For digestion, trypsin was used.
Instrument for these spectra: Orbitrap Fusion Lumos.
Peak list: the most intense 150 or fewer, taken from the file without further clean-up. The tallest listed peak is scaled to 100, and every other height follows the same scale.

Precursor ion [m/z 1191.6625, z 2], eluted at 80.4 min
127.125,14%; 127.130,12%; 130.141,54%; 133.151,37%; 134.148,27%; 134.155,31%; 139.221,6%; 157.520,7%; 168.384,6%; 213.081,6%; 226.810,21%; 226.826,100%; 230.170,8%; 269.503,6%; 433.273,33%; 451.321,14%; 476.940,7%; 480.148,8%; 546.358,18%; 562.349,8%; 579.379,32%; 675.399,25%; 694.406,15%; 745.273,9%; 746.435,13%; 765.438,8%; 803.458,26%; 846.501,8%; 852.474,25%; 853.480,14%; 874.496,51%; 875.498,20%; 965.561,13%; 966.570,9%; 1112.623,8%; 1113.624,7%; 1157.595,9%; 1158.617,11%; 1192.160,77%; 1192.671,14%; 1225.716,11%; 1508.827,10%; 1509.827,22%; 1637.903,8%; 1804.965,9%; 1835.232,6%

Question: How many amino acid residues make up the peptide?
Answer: Length: 17 residues.

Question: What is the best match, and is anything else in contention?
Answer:
- [TMTpro]-QIEAGAPADLFISADQK[TMTpro] (prob. 99%)

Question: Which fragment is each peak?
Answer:
127.13  reporter ion
127.13  reporter ion
130.14  reporter ion
133.15  reporter ion
134.15  reporter ion
134.16  reporter ion
433.27  b1
451.32  y1
546.36  b2
562.35  y2-NH3
579.38  y2
675.40  b3
694.41  y3
746.44  b4
765.44  y4
803.46  b5
846.50  a6
852.47  y5
853.48  y5 isotope
874.50  b6
875.50  b6 isotope
965.56  y6
966.57  y6 isotope
1112.62  y7
1113.62  y7 isotope
1225.72  y8
1508.83  y11

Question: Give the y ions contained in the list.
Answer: y1, y2, y3, y4, y5, y6, y7, y8 and y11.

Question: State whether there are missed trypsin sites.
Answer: Count: 0.

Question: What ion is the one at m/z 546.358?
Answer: The peak at m/z 546.358 comes from b2, that is, the first 2 residues (QI), charge 1+.

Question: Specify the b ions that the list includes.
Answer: b1, b2, b3, b4, b5 and b6.